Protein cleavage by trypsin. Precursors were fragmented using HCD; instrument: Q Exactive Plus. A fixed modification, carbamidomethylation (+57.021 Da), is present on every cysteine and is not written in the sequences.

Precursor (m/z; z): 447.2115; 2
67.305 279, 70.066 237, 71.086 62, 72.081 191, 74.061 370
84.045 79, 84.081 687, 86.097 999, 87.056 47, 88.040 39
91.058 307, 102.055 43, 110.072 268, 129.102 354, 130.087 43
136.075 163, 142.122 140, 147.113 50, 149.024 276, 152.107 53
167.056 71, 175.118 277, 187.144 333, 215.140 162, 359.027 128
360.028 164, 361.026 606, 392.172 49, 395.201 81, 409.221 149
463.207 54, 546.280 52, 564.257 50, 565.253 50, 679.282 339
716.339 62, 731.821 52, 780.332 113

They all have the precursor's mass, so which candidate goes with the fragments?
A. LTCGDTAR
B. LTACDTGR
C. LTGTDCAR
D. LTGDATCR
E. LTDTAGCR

Choice E (LTDTAGCR).

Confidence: almost certain, 99%
Fragment matches:
| m/z | ion |
|---|---|
| 74.061 | immonium T |
| 86.097 | immonium L/I |
| 88.040 | immonium D |
| 175.118 | y1 |
| 187.144 | a2 |
| 215.140 | b2 |
| 392.172 | y3 |
| 463.207 | y4 |
| 564.257 | y5 |
| 679.282 | y6 |
| 780.332 | y7 |